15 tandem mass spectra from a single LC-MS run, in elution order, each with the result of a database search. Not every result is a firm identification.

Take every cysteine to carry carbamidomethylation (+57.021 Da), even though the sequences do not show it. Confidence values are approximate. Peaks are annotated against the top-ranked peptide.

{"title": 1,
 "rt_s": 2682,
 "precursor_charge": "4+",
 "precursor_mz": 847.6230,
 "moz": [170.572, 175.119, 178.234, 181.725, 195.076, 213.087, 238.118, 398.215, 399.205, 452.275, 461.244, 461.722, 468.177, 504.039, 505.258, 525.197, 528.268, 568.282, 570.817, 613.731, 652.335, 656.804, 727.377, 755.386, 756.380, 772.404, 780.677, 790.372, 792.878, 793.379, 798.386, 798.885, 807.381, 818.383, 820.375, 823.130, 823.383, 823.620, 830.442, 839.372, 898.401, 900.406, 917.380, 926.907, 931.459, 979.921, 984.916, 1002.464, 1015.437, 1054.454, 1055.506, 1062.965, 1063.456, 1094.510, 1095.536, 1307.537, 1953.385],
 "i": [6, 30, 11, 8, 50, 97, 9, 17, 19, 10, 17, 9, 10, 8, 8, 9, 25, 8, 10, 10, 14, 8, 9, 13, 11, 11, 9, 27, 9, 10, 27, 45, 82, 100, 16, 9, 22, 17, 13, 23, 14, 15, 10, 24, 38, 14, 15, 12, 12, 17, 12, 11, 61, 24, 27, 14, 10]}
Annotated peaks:
- 175.119: y1 +R
- 399.205: y6^2
- 807.381: y13^2
- 398.215: b4
- 755.386: b7 +PPY
- 528.268: b10^2 +KGD
- 798.386: y13-18^2
- 979.921: y16-17^2
- 1307.537: y21-18^2
- 798.885: y13-18^2 M+1
Best match: SGPRPPYKGDIY(+79.97)CSDPALYCPDEREHAR via the M+1 peak, probability 0.45; alternatively SGPRPPYKGDIYCS(+79.97)DPALYCPDEREHAR via the M+1 peak, probability 0.10
Too few site-determining ions to place the modification firmly.

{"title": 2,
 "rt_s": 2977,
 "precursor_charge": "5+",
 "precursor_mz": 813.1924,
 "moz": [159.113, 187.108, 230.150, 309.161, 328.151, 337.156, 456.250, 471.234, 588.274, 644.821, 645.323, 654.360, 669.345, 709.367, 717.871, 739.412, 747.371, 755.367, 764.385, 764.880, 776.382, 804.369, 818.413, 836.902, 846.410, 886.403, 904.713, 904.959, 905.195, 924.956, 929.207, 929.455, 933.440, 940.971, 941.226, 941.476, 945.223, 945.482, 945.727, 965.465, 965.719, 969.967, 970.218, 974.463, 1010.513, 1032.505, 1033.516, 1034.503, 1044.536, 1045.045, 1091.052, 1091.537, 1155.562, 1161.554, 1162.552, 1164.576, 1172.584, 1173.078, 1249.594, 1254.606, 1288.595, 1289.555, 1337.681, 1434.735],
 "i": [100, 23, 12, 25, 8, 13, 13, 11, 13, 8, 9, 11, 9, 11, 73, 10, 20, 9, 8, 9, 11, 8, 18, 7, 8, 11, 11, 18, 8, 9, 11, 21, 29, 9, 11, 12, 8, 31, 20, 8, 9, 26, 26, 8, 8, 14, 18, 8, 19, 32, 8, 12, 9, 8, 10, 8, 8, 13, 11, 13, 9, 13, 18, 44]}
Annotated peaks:
- 1010.513: y8
- 1337.681: y11 +PTE
- 669.345: y11^2
- 1434.735: y12 +P
- 717.871: y12^2
- 945.482: y16^2
- 1044.536: y18^2 +PT
- 187.108: b2 +SV
- 709.367: y12-17^2
- 159.113: a2
- 328.151: internal TPE
- 456.250: internal PETK
- 1045.045: y18^2 M+1
Best match: SVYGLQNDIRSHS(+79.97)PTHTPTPETKPPTEDELHQQIK via the M+1 peak, probability 0.25; alternatively SVY(+79.97)GLQNDIRSHSPTHTPTPETKPPTEDELHQQIK via the M+1 peak, probability 0.15; alternatively SVYGLQNDIRSHSPTHT(+79.97)PTPETKPPTEDELHQQIK via the M+1 peak, probability 0.10
Too few site-determining ions to place the modification firmly.

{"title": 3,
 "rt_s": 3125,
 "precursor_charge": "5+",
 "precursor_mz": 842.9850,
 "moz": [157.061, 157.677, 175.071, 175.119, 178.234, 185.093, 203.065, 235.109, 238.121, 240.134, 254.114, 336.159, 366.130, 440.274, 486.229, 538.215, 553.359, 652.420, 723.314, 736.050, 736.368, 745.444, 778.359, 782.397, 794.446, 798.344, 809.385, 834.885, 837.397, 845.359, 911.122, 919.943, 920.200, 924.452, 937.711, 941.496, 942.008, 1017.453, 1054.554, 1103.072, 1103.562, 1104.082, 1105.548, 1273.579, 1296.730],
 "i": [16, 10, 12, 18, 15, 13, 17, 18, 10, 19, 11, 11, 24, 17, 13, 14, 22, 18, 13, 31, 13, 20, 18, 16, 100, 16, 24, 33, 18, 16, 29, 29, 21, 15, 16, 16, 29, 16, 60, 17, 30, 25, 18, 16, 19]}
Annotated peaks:
- 440.274: y3 +HRK
- 553.359: y4 +I
- 652.420: y5 +V
- 941.496: y17^2
- 1054.554: y19^2 +PE
- 1103.072: y20^2 +P
- 203.065: b2 +SD
- 366.130: b3 +Y
- 538.215: b5 +AT
- 175.071: a2
- 240.134: internal AAP
Best match: SDYATYSNSNHAAPSSNAS(+79.97)PPEGFASHSLQTSDVVIHRK via the M+1 peak, probability 0.25; alternatively SDYATYSNSNHAAPS(+79.97)SNASPPEGFASHSLQTSDVVIHRK via the M+1 peak, probability 0.10; alternatively SDYATYSNSNHAAPSS(+79.97)NASPPEGFASHSLQTSDVVIHRK via the M+1 peak, probability 0.10; alternatively SDYATYSNS(+79.97)NHAAPSSNASPPEGFASHSLQTSDVVIHRK via the M+1 peak, probability 0.05
Too few site-determining ions to place the modification firmly.

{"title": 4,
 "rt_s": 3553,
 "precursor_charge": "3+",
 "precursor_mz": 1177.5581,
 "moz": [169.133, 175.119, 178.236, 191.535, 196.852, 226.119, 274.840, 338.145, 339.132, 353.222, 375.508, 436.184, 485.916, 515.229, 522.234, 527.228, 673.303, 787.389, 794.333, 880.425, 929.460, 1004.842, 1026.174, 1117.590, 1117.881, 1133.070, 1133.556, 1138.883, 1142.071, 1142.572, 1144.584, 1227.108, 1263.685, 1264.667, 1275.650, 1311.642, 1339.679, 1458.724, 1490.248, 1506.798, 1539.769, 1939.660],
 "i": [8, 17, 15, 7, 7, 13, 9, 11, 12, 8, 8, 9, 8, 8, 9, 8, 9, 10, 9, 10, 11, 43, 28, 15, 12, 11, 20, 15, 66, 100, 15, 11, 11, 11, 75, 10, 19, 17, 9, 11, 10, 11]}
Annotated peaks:
- 175.119: y1 +R
- 787.389: y16^2
- 929.460: y20^2
- 1142.071: y25^2
- 1275.650: y28^2 +PGI
- 1339.679: y30^2 +GA
- 1490.248: y33^2 +PGM(+15.99)
- 1133.070: y25-18^2
- 1133.556: y25-17^2
- 226.119: internal GAP
- 527.228: internal PPGM(+15.99)GA
- 1142.572: y25^2 M+1
Best match: QSGT(+79.97)PPGM(+15.99)GAPGIPGASIVGGAGGREPSTTSGGGQLNR via the M+1 peak, probability 0.45; alternatively QS(+79.97)GTPPGM(+15.99)GAPGIPGASIVGGAGGREPSTTSGGGQLNR via the M+1 peak, probability 0.10
Too few site-determining ions to place the modification firmly.

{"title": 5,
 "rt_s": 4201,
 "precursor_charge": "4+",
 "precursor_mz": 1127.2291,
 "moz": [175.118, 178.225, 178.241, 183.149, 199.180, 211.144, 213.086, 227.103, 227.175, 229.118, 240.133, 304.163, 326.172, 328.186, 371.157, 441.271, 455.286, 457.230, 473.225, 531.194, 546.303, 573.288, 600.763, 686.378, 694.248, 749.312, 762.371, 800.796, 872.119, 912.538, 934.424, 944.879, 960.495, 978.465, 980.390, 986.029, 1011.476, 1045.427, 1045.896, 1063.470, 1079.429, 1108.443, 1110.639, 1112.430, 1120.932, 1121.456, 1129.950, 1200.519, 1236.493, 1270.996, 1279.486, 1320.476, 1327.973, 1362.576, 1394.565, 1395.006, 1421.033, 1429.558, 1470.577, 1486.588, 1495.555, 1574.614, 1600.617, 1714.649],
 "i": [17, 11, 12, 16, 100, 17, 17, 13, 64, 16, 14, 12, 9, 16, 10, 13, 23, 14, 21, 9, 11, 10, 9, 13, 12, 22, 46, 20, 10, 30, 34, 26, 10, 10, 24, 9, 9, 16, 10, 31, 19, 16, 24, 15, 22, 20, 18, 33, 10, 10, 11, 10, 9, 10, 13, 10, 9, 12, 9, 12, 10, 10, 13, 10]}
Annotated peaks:
- 175.118: y1 +R
- 304.163: y2 +E
- 546.303: y4 +NK
- 762.371: y6 +SE
- 934.424: y8 +GD
- 1063.470: y9 +E
- 1200.519: y10 +H
- 600.763: y10^2
- 944.879: y16^2
- 980.390: y17^2 +A
- 227.175: b2 +LI
- 455.286: b4 +LD
- 912.538: b8
- 1110.639: b10 +PT
- 1079.429: y19-98^2
- 1129.950: y20-98^2
- 1600.617: y28-98^2
- 199.180: a2
- 183.149: internal PL-28
- 211.144: internal PL
- 229.118: internal LD
- 328.186: internal LDV
- 441.271: internal ILDV
- 457.230: internal LDVE
Best match: LILDVEKTPTPLMANDS(+79.97)TETS(+79.97)EAGEEEEDHEGDSENKER via the M+1 peak, probability 0.40; alternatively LILDVEKTPT(+79.97)PLMANDSTETS(+79.97)EAGEEEEDHEGDSENKER via the M+1 peak, probability 0.15; alternatively LILDVEKTPTPLMANDST(+79.97)ETS(+79.97)EAGEEEEDHEGDSENKER via the M+1 peak, probability 0.15; alternatively LILDVEKTPTPLMANDS(+79.97)TET(+79.97)SEAGEEEEDHEGDSENKER via the M+1 peak, probability 0.05
Too few site-determining ions to place the modification firmly.

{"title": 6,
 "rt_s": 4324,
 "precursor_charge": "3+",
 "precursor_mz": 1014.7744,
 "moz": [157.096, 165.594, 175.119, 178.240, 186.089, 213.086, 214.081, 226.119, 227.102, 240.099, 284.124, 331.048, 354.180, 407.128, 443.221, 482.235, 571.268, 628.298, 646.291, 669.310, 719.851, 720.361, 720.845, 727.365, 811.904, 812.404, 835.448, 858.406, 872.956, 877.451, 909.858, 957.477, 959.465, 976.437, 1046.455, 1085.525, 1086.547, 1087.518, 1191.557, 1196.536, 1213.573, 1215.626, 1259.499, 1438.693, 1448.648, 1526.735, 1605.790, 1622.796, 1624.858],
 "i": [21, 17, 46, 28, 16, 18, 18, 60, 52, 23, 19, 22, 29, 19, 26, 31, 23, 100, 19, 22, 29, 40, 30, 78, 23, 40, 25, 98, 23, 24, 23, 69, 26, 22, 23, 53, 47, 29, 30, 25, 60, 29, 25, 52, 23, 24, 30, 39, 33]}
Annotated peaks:
- 175.119: y1 +R
- 443.221: y3 +MH
- 571.268: y4 +Q
- 628.298: y5 +G
- 727.365: y6 +V
- 858.406: y7 +M
- 957.477: y8 +V
- 1085.525: y9 +Q
- 1213.573: y10 +Q
- 1438.693: y12 +PQ
- 719.851: y12^2
- 1622.796: y14 +PS
- 811.904: y14^2
- 1448.648: y26^2
- 1605.790: y14-17
- 214.081: b3-18
- 1046.455: b11-17
- 157.096: internal VG
- 226.119: internal PQ
- 227.102: internal PE
- 284.124: internal GPE
- 354.180: internal PQQ
- 482.235: internal PQQQ
- 812.404: y14^2 M+1
Best match: SGSSGPETFNVGS(+79.97)MPSPQQQVMVGQMHR via the M+2 peak, probability 0.30; alternatively SGS(+79.97)SGPETFNVGSMPSPQQQVMVGQMHR via the M+2 peak, probability 0.15; alternatively SGSSGPET(+79.97)FNVGSMPSPQQQVMVGQMHR via the M+2 peak, probability 0.15; alternatively SGS(+79.97)SGPETFN(+0.98)VGSMPSPQQQVMVGQMHR via the M+1 peak, probability 0.15

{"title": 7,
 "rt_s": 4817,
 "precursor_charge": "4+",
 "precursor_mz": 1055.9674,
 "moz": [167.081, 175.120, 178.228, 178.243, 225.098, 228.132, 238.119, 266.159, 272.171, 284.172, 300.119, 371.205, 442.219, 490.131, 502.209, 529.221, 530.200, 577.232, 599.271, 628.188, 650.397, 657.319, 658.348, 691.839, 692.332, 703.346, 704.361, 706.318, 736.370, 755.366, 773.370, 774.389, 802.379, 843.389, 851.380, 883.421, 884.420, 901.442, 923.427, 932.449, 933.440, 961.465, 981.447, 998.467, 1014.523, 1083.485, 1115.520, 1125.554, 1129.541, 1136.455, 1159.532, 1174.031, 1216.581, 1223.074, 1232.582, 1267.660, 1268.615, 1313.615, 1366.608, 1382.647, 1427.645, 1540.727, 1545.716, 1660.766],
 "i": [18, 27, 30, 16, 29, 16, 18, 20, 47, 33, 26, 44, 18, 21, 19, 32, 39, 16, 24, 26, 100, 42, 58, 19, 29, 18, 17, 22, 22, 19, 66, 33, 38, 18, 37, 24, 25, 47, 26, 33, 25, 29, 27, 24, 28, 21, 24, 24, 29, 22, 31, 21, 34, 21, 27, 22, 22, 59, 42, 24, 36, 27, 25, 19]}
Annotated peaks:
- 284.172: y2 +HK
- 371.205: y3 +S
- 658.348: y6 +SSL
- 773.370: y7 +D
- 901.442: y8 +Q
- 1014.523: y9 +I
- 1129.541: y10 +D
- 1216.581: y11 +S
- 1313.615: y12 +P
- 657.319: y12^2
- 933.440: b9
- 692.332: b13^2
- 932.449: b17^2
- 266.159: y2-18
- 755.366: y7-18
- 883.421: y8-18
- 884.420: y8-17
- 442.219: y8-18^2
- 1382.647: y13-98
- 691.839: y13-98^2
- 1545.716: y14-98
- 1660.766: y15-98
- 577.232: b11-18^2
- 1366.608: b13-17
- 923.427: b17-18^2
- 225.098: internal SH
- 300.119: internal SPD
Best match: QSPDHPTLGAS(+79.97)VLHITENGPTEVDYS(+79.97)PSDIQDSSLSHK via the M+2 peak, probability 0.30; alternatively QS(+79.97)PDHPTLGASVLHITENGPTEVDYS(+79.97)PSDIQDSSLSHK via the M+2 peak, probability 0.25; alternatively QS(+79.97)PDHPT(+79.97)LGASVLHITENGPTEVDYSPSDIQDSSLSHK via the M+2 peak, probability 0.05; alternatively QS(+79.97)PDHPTLGAS(+79.97)VLHITENGPTEVDYSPSDIQDSSLSHK via the M+2 peak, probability 0.05
Too few site-determining ions to place the modification firmly.

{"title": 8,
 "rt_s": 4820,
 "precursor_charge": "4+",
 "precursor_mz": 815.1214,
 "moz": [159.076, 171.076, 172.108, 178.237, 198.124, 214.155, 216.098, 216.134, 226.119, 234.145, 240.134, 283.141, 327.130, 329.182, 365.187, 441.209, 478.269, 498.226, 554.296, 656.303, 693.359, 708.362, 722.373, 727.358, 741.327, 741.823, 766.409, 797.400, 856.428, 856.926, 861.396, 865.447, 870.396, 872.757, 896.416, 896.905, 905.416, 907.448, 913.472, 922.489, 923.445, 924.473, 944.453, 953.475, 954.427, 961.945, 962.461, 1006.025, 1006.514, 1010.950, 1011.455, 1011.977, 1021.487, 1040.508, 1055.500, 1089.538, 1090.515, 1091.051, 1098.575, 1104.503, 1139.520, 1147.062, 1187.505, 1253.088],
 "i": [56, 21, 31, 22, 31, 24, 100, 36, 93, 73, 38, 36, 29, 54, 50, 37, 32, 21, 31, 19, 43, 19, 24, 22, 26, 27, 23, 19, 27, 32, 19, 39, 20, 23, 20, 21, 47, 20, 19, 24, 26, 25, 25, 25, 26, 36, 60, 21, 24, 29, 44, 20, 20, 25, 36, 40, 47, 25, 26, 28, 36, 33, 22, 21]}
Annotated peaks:
- 234.145: y2 +SK
- 365.187: y3 +M
- 478.269: y4 +L
- 693.359: y6 +SQ
- 923.445: y8 +TE
- 1187.505: y10 +PS(+79.97)
- 159.076: b2 +SA
- 216.098: b3 +G
- 441.209: b5 +PQ
- 656.303: b7 +SQ
- 216.134: y2-18
- 1010.950: y17-98^2
- 1139.520: y20-98^2
- 865.447: b9-17
- 226.119: internal AGP
- 283.141: internal GPQ
- 329.182: internal SQL
- 554.296: internal PQSQL
- 1011.455: y17-98^2 M+1
Best match: SAGPQSQLLASVIAEKS(+79.97)RS(+79.97)PS(+79.97)TESQLMSK, probability 0.50; alternatively SAGPQSQLLAS(+79.97)VIAEKSRS(+79.97)PS(+79.97)TESQLMSK, probability 0.20
Too few site-determining ions to place the modification firmly.

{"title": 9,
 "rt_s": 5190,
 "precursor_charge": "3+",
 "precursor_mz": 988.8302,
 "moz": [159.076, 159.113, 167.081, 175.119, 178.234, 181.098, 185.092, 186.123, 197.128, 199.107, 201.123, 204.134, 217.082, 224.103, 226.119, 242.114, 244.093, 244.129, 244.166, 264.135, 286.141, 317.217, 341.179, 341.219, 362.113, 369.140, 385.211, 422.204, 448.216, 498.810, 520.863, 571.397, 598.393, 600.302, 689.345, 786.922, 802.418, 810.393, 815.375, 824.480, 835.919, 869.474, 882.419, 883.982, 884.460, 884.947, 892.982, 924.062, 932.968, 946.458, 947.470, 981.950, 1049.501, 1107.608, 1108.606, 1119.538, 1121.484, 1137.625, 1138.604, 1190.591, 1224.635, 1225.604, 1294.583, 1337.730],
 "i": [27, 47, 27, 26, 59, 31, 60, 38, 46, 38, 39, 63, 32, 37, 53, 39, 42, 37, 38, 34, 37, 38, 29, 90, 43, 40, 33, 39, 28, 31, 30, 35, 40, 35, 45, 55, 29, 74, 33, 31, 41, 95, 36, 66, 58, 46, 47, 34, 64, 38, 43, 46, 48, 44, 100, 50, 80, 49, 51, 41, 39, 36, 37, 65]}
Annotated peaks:
- 244.166: y2 +PK
- 341.219: y3 +P
- 824.480: y8
- 1137.625: y11 +PES
- 1224.635: y12 +S
- 1337.730: y13 +L
- 159.076: b2 +AS
Best match: ASGQSFEVILKS(+79.97)PSDLSPESPVLSSPPK via the M+1 peak, probability 0.35; alternatively ASGQS(+79.97)FEVILKSPSDLSPESPVLSSPPK via the M+1 peak, probability 0.30
Too few site-determining ions to place the modification firmly.

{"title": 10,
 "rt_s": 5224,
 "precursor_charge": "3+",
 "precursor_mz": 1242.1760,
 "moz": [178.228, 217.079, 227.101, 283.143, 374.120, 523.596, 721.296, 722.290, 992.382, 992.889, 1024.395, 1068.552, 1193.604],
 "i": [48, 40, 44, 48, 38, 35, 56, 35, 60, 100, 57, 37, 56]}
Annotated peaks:
- 721.296: y6
- 1024.395: y9 +GMD
- 992.382: y17^2
- 283.143: a2
- 374.120: internal DEE
- 992.889: y17^2 M+1
Best match: YFDEEFTAQTITIT(+79.97)PPEKYDDDGMDGMDNER via the M+1 peak, probability 0.25; alternatively Y(+79.97)FDEEFTAQTITITPPEKYDDDGMDGMDNER via the M+1 peak, probability 0.10; alternatively YFDEEFTAQTIT(+79.97)ITPPEKYDDDGMDGMDNER via the M+1 peak, probability 0.05; alternatively YFDEEFTAQT(+79.97)ITITPPEKYDDDGMDGMDNER via the M+1 peak, probability 0.05
Too few site-determining ions to place the modification firmly.

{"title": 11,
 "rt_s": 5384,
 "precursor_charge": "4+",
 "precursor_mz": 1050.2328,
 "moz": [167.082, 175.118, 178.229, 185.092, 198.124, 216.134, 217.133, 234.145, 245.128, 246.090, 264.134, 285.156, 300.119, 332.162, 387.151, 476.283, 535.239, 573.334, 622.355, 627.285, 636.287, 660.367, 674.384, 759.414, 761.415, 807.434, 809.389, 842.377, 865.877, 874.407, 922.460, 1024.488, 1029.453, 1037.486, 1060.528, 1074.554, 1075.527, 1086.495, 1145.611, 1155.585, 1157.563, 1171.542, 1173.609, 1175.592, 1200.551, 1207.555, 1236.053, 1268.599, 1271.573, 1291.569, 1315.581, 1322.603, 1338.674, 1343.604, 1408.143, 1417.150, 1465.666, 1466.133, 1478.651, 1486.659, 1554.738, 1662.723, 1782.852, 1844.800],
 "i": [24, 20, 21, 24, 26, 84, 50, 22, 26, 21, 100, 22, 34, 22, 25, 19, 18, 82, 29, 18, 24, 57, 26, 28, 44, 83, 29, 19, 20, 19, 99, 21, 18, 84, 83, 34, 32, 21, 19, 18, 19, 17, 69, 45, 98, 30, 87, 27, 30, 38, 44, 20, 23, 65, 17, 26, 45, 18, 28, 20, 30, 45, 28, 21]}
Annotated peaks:
- 234.145: y2 +SK
- 622.355: y5 +FQI
- 759.414: y6 +H
- 1074.554: y9 +SDL
- 1175.592: y10 +T
- 1338.674: y11 +Y
- 1554.738: y13 +DT
- 1207.555: y31^3
- 216.134: b2 +SK
- 198.124: b2-18
- 285.156: b3-98
Best match: SKS(+79.97)PPPPEEEAKDEEEDQTLVNLDTYTSDLHFQISK via the M+1 peak, probability 0.50; alternatively S(+79.97)KSPPPPEEEAKDEEEDQTLVNLDTYTSDLHFQISK via the M+1 peak, probability 0.35
Too few site-determining ions to place the modification firmly.
From protein: Heterogeneous nuclear ribonucleoprotein U-like protein 2 (Hnrnpul2, Q00PI9)

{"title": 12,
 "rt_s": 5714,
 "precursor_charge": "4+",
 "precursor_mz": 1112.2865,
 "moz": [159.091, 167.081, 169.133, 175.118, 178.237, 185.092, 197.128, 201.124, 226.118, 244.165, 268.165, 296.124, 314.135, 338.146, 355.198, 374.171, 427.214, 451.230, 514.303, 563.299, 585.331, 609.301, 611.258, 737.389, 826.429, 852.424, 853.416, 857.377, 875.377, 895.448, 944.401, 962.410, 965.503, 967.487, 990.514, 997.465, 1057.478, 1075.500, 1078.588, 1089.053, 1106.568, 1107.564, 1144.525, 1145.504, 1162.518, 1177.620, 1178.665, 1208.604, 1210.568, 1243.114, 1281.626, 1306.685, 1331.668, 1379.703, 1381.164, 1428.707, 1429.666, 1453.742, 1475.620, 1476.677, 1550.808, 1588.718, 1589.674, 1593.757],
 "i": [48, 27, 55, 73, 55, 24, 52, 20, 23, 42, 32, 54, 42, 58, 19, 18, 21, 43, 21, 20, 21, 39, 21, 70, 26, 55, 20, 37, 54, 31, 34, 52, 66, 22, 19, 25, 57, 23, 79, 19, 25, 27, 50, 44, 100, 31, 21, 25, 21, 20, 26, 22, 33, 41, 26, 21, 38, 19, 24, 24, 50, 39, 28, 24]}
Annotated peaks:
- 175.118: y1 +R
- 609.301: y5
- 737.389: y6 +K
- 852.424: y7 +D
- 965.503: y8 +I
- 1078.588: y9 +I
- 1306.685: y11 +EV
- 1453.742: y12 +F
- 1550.808: y13 +P
- 1428.707: y25^2
- 338.146: b3 +AEH
- 451.230: b4 +I
- 226.118: b4^2
- 611.258: b5 +C
- 875.377: b7 +TY
- 962.410: b8 +S
- 1075.500: b9 +L
- 1162.518: b10 +S
- 1475.620: b13 +PSE
- 1588.718: b14 +L
- 1281.626: y23-98^2
- 1379.703: y25-98^2
- 857.377: b7-18
- 944.401: b8-18
- 1057.478: b9-18
- 1144.525: b10-18
- 167.081: internal SP-18
- 169.133: internal PV-28
- 185.092: internal SP
- 197.128: internal PV
- 201.124: internal SL
- 268.165: internal PVA
- 296.124: internal PSE-18
- 314.135: internal PSE
- 355.198: internal PVAS
- 374.171: internal PFE
Best match: AEHICTYSLSPSELPVASVEKDSPES(+79.97)PFEVIIDKATFDR via the M+2 peak, probability 0.45; alternatively AEHICTYSLSPSELPVASVEKDS(+79.97)PESPFEVIIDKATFDR via the M+2 peak, probability 0.40; alternatively AEHICTYSLSPSELPVAS(+79.97)VEKDSPESPFEVIIDKATFDR via the M+2 peak, probability 0.15
Too few site-determining ions to place the modification firmly.
From protein: Reticulon-3 (Rtn3, Q9ES97)

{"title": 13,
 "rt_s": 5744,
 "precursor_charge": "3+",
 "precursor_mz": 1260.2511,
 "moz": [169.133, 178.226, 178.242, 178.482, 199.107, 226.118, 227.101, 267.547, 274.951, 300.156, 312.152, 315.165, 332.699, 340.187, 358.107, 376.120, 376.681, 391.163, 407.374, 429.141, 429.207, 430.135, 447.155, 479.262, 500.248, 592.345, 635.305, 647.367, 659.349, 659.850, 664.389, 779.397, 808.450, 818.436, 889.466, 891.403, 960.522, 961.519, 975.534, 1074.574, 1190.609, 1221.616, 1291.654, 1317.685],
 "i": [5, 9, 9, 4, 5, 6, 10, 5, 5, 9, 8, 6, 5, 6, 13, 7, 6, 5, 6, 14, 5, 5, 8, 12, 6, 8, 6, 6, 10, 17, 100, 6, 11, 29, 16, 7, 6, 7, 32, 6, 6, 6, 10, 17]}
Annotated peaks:
- 479.262: y4
- 592.345: y5 +L
- 818.436: y7 +PE
- 889.466: y8 +A
- 960.522: y9 +A
- 1317.685: y12 +PPY
- 659.349: y12^2
- 300.156: b3 +IAD
- 315.165: y3-17
- 429.207: b4-18
- 340.187: internal PEL
- 391.163: internal NEF
- 500.248: internal PPYAA
- 659.850: y12^2 M+1
- 961.519: y9 M+1
Best match: IADFGFSNEFTVGSKLDTFCGS(+79.97)PPYAAPELFQGK via the M+1 peak, probability 0.40; alternatively IADFGFSNEFTVGS(+79.97)KLDTFCGSPPYAAPELFQGK via the M+1 peak, probability 0.05; alternatively IADFGFS(+79.97)NEFTVGSKLDTFCGSPPYAAPELFQGK via the M+1 peak, probability 0.05; alternatively IADFGFSNEFTVGSKLDT(+79.97)FCGSPPYAAPELFQGK via the M+1 peak, probability 0.05
Too few site-determining ions to place the modification firmly.

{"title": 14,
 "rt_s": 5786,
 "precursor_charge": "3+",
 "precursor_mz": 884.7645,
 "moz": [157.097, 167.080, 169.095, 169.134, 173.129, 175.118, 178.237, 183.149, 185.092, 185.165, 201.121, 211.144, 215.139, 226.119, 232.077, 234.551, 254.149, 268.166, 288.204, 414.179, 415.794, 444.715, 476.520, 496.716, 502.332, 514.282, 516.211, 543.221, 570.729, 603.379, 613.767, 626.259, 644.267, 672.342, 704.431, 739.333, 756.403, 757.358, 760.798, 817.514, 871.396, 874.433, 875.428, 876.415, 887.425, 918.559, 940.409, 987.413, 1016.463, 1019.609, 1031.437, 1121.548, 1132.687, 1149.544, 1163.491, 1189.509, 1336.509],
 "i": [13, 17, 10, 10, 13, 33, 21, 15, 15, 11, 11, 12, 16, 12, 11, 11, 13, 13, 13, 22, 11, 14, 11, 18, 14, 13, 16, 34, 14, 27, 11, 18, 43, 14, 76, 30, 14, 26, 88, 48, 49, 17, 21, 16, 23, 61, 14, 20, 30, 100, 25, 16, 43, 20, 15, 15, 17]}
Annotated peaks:
- 175.118: y1 +R
- 288.204: y2 +L
- 502.332: y4 +TI
- 603.379: y5 +T
- 704.431: y6 +T
- 817.514: y7 +L
- 918.559: y8 +T
- 1019.609: y9 +T
- 1132.687: y10 +L
- 414.179: b3 +(+27.99)-TFH
- 543.221: b4 +E
- 644.267: b5 +T
- 757.358: b6 +L
- 871.396: b7 +N
- 1031.437: b8 +C
- 516.211: b8^2
- 760.798: b13^2
- 626.259: b5-18
- 739.333: b6-18
- 1016.463: b18-18^2
- 215.139: internal TL
Best match: (+27.99)-TFHETLNCCGSNALTTLTTTILR, probability 0.90
PTMs: formylation on the N-terminus; Theoretical neutral mass: 2651.2683 Da; Precursor error: +1.3 ppm; From protein: CD81 antigen (Cd81, P35762)

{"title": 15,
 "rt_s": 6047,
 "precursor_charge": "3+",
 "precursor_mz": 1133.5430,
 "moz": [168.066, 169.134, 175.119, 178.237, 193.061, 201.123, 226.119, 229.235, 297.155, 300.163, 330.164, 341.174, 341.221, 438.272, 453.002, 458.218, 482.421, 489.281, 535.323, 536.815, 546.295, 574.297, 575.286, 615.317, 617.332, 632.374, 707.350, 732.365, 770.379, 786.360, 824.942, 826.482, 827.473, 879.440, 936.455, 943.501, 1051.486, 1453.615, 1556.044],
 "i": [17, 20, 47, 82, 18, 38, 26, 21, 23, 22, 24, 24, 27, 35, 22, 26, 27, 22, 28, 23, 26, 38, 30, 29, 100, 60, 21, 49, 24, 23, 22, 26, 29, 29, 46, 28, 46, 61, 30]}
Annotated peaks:
- 341.221: y3 +PPK
- 438.272: y4 +P
- 535.323: y5 +P
- 632.374: y6 +P
- 826.482: y8 +PP
- 575.286: y11^2 +AAT(+79.97)
- 546.295: b5
- 615.317: b6-18
- 827.473: b8-18
Best match: VMTTLSVLLGVDLGSMDEEEEAAT(+79.97)PPPPPPPK via the M+1 peak, probability 0.50; alternatively VMTTLS(+79.97)VLLGVDLGSMDEEEEAATPPPPPPPK via the M+1 peak, probability 0.05
Too few site-determining ions to place the modification firmly.

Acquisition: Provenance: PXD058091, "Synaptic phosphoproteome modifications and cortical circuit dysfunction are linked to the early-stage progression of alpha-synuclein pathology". Sample source (organism): Mus musculus. Mice were injected in the cortex or striatum with mouse alpha-synuclein preformed fibrils (PFFs) or monomeric alpha-synuclein as control to model early synucleinopathy. Phosphoproteomics of sensorimotor cortex homogenates 3 months post-injection compares PFF- versus monomer-injected animals for each injection site. Sample details: strain: C57; material: sensorimotor cortex homogenate; treatment: alpha-synuclein preformed fibrils; time: 3 months post-injection; extract: phosphopeptide enrichment (PolyMAC). Protease for the digest: trypsin. Spectra were acquired by HCD fragmentation; the instrument was Orbitrap Fusion Lumos.